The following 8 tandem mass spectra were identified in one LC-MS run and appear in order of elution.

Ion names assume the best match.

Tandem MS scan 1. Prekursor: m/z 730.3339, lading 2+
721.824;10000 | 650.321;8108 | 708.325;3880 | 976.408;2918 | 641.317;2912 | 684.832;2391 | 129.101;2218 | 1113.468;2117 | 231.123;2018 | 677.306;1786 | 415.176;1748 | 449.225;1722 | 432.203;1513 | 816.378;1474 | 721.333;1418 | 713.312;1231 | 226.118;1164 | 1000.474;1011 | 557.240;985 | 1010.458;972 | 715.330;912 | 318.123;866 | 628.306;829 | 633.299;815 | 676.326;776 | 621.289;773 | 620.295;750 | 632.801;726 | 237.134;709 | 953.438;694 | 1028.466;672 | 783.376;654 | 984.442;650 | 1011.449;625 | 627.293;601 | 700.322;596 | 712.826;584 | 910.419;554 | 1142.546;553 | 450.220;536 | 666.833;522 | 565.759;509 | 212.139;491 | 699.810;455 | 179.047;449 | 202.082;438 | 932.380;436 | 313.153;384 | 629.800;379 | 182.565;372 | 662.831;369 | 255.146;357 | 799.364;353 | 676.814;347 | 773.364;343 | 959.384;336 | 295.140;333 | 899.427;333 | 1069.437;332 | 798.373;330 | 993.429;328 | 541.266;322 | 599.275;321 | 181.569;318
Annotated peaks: 179.05 = y1; 432.20 = y3; 677.31 = y6; 993.43 = y8; 565.76 = y9++; 629.80 = y10++; 202.08 = b2; 783.38 = b6; 1028.47 = b9; 641.32 = b11++; 318.12 = y2-NH3; 415.18 = y3-NH3; 816.38 = y7-NH3; 976.41 = y8-NH3; 1113.47 = y9-NH3; 557.24 = y9-NH3++; 621.29 = y10-NH3++; 313.15 = b3-NH3; 449.23 = b4-H2O; 1010.46 = b9-H2O; 1011.45 = b9-NH3; 632.80 = b11-NH3++; 1000.47 = a9; 721.33 = precursor-H2O++; 721.82 = precursor-NH3++; 633.30 = b11-NH3++ isotope
Ranking: {"SNKHC[+57.0215]RGSTPRC[+57.0215]": "99%"}
Molecular formula: C55H94N24O19S2
Explained intensity: 51%
Protein's organism: Homo sapiens

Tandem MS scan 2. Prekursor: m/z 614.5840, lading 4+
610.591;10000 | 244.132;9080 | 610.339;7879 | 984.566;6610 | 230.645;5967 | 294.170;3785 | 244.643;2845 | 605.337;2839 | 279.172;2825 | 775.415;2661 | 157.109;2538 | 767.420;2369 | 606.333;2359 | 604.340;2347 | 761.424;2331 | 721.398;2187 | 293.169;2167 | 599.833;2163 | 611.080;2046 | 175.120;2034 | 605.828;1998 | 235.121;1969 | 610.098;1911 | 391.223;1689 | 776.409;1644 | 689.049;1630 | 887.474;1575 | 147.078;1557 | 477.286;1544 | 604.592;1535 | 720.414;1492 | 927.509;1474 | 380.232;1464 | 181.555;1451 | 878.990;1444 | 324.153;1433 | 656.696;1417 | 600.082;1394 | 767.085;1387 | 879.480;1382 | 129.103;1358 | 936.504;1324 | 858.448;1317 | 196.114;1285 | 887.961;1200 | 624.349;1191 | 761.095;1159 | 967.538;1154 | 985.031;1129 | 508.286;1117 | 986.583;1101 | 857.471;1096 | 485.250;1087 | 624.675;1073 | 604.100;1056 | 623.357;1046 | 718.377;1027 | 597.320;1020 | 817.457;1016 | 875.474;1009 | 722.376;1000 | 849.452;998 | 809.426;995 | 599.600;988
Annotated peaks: 175.12 = y1; 887.47 = y14++; 624.35 = y15+++; 656.70 = y16+++; 689.05 = y17+++; 721.40 = y18+++; 767.09 = y19+++; 294.17 = b2; 391.22 = b3; 196.11 = b3++; 244.64 = b4++; 293.17 = b5++; 887.96 = b15++; 761.10 = b19+++; 157.11 = y1-H2O; 508.29 = y4-NH3; 927.51 = y15-NH3++; 761.42 = b7-H2O; 610.10 = precursor-H2O++++; 610.34 = precursor-NH3++++; 610.59 = precursor-NH3++++ isotope; 767.42 = y19+++ isotope
Ranking: {"RHPPPPPFQNQQRPPRRGHR": "90%"}
Molecular formula: C107H167N43O25
Explained intensity: 41%
Protein's organism: Homo sapiens

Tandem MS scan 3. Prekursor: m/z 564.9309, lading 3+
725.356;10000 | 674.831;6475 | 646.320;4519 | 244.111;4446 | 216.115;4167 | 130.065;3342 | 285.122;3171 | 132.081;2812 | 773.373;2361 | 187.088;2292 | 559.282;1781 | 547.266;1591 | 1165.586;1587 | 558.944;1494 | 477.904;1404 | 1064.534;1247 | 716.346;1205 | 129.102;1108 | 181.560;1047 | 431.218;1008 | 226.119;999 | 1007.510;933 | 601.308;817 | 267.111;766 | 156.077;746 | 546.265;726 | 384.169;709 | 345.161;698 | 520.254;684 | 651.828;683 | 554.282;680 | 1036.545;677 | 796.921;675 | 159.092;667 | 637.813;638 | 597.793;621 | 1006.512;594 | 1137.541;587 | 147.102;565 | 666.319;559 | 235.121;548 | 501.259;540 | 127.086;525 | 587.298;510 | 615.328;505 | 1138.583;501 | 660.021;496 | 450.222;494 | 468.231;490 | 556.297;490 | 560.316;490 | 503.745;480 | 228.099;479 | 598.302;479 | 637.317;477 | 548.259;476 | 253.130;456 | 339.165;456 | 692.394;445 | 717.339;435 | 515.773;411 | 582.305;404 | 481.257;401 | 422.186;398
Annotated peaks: 285.12 = y2; 422.19 = y3; 503.75 = y9++; 554.28 = y10++; 597.79 = y11++; 646.32 = y12++; 674.83 = y13++; 450.22 = y13+++; 725.36 = y14++; 244.11 = b2; 345.16 = b3; 773.37 = b15++; 267.11 = y2-H2O; 637.32 = y12-H2O++; 637.81 = y12-NH3++; 666.32 = y13-NH3++; 716.35 = y14-H2O++; 384.17 = b4-H2O; 216.12 = a2; 558.94 = precursor-H2O+++; 159.09 = immonium W; 559.28 = precursor-H2O+++ isotope
Ranking: {"GWTGPSTGVRQGSHHE": "99%"}
Molecular formula: C71H105N25O24
Explained intensity: 57%
Protein's organism: Homo sapiens

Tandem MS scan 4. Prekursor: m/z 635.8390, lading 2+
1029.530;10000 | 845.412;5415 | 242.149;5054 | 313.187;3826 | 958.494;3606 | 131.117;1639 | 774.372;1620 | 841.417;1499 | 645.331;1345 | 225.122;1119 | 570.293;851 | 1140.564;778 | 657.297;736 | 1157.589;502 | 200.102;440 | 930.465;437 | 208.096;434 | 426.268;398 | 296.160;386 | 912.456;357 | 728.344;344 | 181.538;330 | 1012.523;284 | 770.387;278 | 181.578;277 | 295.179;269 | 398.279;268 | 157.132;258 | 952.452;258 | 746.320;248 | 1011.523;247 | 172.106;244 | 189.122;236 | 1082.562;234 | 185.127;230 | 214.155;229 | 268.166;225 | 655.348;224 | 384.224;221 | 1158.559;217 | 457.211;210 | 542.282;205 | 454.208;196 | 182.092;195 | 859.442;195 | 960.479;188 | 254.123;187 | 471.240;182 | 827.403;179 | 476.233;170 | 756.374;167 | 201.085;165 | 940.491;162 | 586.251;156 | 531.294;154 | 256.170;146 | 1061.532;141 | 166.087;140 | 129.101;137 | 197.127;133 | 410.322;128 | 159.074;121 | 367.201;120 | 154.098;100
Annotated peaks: 189.12 = y2; 531.29 = y5; 645.33 = y6; 774.37 = y7; 845.41 = y8; 958.49 = y9; 1029.53 = y10; 1157.59 = y11; 242.15 = b2; 313.19 = b3; 426.27 = b4; 1082.56 = b10; 827.40 = y8-H2O; 940.49 = y9-H2O; 471.24 = y9-NH3++; 1011.52 = y10-H2O; 1140.56 = y11-NH3; 570.29 = y11-H2O++; 225.12 = b2-NH3; 295.18 = b3-H2O; 296.16 = b3-NH3; 214.16 = a2; 157.13 = AI-CO internal; 172.11 = QA-CO internal; 185.13 = AI internal; 200.10 = QA internal; 201.09 = AE internal; 384.22 = QAIA internal; 457.21 = NRAD internal; 1012.52 = y10-H2O isotope
Ranking: {"IQAIAENRADAV": "99%"}
Molecular formula: C53H91N17O19
Explained intensity: 79%
Protein's organism: Homo sapiens

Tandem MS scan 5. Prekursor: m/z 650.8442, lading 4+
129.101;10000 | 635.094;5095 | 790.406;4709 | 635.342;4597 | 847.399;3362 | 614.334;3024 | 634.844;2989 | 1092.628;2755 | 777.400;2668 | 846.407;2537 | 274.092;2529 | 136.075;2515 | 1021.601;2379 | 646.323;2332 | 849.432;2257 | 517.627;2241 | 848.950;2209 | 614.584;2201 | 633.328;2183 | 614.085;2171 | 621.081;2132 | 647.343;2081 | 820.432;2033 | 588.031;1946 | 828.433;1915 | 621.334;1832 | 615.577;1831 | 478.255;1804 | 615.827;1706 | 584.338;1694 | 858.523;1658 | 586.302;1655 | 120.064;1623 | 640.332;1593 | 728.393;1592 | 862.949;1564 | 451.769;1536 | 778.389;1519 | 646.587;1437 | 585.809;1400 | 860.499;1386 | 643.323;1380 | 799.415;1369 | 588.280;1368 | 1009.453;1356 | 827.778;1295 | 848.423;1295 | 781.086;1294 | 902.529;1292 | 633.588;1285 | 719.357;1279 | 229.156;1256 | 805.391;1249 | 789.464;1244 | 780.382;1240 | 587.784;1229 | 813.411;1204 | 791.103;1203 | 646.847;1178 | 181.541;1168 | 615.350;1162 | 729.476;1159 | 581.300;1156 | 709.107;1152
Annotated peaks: 120.06 = y1; 1021.60 = y8; 1092.63 = y9; 728.39 = y18+++; 777.40 = y19+++; 646.32 = b6; 902.53 = b8; 451.77 = b8++; 581.30 = b10++; 719.36 = b18+++; 827.78 = b21+++; 634.84 = precursor-CH4SO++++; 646.59 = precursor-NH3++++; 136.08 = immonium Y; 635.09 = precursor-CH4SO++++ isotope; 635.34 = precursor-CH4SO++++ 2nd isotope
Ranking: {"AAKM[+15.9949]EVKKC[+57.0215]VDTMAYEKRVLIT": "90%"}
Molecular formula: C112H194N30O34S3
Explained intensity: 28%
Protein's organism: Homo sapiens

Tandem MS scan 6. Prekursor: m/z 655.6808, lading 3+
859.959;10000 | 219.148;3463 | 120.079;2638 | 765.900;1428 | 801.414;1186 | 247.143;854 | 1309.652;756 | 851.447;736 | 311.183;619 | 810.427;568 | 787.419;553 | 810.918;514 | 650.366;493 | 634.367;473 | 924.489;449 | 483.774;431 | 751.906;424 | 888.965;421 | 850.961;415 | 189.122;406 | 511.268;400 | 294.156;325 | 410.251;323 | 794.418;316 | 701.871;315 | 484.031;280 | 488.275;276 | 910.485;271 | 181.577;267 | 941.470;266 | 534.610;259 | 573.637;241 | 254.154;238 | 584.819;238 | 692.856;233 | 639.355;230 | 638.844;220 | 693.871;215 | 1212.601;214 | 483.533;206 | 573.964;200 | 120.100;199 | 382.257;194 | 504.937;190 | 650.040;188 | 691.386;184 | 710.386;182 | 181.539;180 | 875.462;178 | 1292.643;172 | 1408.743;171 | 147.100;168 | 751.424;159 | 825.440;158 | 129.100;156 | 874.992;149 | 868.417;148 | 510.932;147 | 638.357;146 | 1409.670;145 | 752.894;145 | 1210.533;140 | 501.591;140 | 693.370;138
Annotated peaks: 189.12 = y2; 794.42 = y7; 941.47 = y8; 1212.60 = y11; 1309.65 = y12; 1408.74 = y13; 859.96 = y16++; 573.64 = y16+++; 247.14 = b2; 888.97 = b16++; 924.49 = b17++; 1292.64 = y12-NH3; 850.96 = y16-H2O++; 851.45 = y16-NH3++; 639.36 = b6-NH3; 219.15 = a2; 311.18 = PGR internal; 410.25 = VPGR internal; 120.08 = immonium F
Ranking: {"FVPGRVPPSSFSRFSQAV": "90%"}
Molecular formula: C91H137N25O24
Explained intensity: 63%
Protein's organism: Homo sapiens

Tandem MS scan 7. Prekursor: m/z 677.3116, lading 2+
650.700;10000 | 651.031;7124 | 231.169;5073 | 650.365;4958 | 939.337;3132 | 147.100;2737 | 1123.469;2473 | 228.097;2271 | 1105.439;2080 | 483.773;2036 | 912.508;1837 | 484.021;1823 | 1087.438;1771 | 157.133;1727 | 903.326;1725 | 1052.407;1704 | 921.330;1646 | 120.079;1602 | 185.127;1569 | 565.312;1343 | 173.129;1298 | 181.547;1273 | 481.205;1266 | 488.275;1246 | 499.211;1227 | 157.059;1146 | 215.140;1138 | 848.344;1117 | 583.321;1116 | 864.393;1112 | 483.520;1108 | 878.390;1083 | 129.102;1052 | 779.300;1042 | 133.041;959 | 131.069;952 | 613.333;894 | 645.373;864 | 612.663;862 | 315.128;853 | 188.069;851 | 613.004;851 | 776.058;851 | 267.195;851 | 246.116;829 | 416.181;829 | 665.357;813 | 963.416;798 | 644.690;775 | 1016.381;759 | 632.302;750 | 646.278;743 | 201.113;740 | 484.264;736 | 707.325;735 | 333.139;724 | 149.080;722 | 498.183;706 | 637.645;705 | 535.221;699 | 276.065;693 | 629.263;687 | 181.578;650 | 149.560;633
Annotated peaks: 231.17 = y2; 333.14 = b4; 779.30 = b8; 939.34 = b9; 1052.41 = b10; 1123.47 = b11; 157.06 = b2-H2O; 228.10 = b3-H2O; 315.13 = b4-H2O; 416.18 = b5-H2O; 646.28 = b7-H2O; 921.33 = b9-H2O; 1105.44 = b11-H2O; 133.04 = immonium C(cam)
Ranking: {"SSASTTEDC[+57.0215]IALV": "90%"}
Molecular formula: C54H92N14O24S
Explained intensity: 25%
Protein's organism: Homo sapiens

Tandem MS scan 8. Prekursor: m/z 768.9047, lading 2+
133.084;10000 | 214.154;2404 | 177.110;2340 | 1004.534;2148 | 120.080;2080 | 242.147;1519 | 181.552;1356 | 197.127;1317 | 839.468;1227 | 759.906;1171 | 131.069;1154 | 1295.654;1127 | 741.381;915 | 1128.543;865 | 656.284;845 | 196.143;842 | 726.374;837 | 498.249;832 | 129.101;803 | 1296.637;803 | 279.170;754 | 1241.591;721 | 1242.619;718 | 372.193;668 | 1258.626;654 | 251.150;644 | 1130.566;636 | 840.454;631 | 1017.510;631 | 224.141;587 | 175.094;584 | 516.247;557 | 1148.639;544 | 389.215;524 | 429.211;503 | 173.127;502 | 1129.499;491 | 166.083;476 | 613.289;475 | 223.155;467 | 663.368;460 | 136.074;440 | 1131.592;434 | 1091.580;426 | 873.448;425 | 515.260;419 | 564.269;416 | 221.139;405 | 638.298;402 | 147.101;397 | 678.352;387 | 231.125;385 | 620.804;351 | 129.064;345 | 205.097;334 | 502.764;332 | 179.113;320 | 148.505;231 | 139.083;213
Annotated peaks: 166.08 = y1; 279.17 = y2; 1004.53 = y9; 502.76 = y9++; 1091.58 = y10; 1295.65 = y12; 242.15 = b2; 389.22 = b3; 1258.63 = b12; 1130.57 = y11-H2O; 224.14 = b2-H2O; 372.19 = b3-NH3; 429.21 = b4-NH3; 515.26 = b5-H2O; 516.25 = b5-NH3; 613.29 = b6-NH3; 1128.54 = b11-NH3; 564.27 = b11-H2O++; 1241.59 = b12-NH3; 620.80 = b12-H2O++; 214.15 = a2; 759.91 = precursor-H2O++; 120.08 = immonium F
Ranking: {"QLFGSPSGQKDLLF": "90%"}
Molecular formula: C71H109N17O21
Explained intensity: 37%
Protein's organism: Homo sapiens

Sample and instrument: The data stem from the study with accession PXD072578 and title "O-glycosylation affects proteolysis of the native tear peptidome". The sample was prepared from Homo sapiens. Endogenous (native) tear fluid peptides were profiled to characterise circulating O-glycopeptides and how O-glycan proximity affects proteolytic cleavage. Tear fluid from two individual donors and one pooled sample was analysed label-free without enzymatic digestion. The sample: material: tear fluid; extract: endogenous peptides (10 kDa filtrate). Enzyme: none (no digestion step). The instrument in this experiment was Orbitrap Eclipse; ions were fragmented by HCD.